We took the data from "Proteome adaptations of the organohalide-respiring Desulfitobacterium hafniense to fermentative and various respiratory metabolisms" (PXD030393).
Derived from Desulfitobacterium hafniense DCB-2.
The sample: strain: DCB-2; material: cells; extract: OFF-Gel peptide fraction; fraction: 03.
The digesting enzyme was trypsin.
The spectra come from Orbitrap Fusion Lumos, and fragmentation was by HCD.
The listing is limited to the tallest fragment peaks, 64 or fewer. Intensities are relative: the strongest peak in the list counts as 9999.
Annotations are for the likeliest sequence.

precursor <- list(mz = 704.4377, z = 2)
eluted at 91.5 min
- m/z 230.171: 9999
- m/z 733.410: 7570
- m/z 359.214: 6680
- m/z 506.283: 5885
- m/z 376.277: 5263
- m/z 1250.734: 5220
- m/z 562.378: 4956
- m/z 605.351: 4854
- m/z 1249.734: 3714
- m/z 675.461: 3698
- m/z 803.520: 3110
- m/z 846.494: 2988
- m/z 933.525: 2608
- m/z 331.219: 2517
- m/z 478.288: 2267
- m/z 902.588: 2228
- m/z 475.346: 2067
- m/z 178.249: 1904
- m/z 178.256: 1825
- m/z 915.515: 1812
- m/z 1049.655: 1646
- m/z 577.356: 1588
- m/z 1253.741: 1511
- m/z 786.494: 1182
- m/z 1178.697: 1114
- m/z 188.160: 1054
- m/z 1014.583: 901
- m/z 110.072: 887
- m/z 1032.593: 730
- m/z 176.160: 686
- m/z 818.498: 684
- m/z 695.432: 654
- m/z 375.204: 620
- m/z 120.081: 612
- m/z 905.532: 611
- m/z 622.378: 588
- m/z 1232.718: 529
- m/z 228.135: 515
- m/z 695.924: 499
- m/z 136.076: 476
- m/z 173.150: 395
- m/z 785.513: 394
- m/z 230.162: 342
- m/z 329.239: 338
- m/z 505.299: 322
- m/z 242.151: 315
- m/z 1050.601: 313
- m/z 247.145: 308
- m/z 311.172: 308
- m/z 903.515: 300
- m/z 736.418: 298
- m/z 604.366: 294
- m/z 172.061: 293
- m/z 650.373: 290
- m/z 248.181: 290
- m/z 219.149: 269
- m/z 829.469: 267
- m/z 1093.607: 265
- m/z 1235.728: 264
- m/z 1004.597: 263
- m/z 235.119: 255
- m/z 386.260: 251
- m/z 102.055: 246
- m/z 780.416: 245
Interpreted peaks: 376.277: y1 +K(+229.16), 475.346: y2 +V, 562.378: y3 +S, 675.461: y4 +L, 803.520: y5 +Q, 902.588: y6 +V, 1049.655: y7 +F, 359.214: b1 +(+229.16)-E, 506.283: b2 +F, 605.351: b3 +V, 733.410: b4 +Q, 846.494: b5 +L, 933.525: b6 +S, 1032.593: b7 +V, 785.513: y5-H2O, 786.494: y5-NH3, 829.469: b5-NH3, 915.515: b6-H2O, 1014.583: b7-H2O, 331.219: a1, 478.288: a2, 577.356: a3, 818.498: a5, 905.532: a6, 1004.597: a7, 695.432: p-H2O++, 695.924: p-NH3++, 219.149: int(FV-CO), 228.135: int(VQ), 242.151: int(QL), 247.145: int(FV), 375.204: int(FVQ), 102.055: immonium E, 120.081: immonium F, 230.171: tag ion
Matches:
  (+229.16)-EFVQLSVK(+229.16) (0.99)
Modified residues: a TMT 6/10/11-plex tag on the N-terminus and a TMT 6/10/11-plex tag on K8
Molecular formula: C60[13C]8H112N12[15N]2O17
Precursor mass error: +4.9 ppm
Matched intensity: 77%
Bonds covered: 7 of 7
Protein match: Acetyl-CoA carboxylase, biotin carboxyl carrier protein (Dhaf_3508, B8FQ65)
Residues: 100-107
Organism: Desulfitobacterium hafniense
Observed mass: 1406.861 Da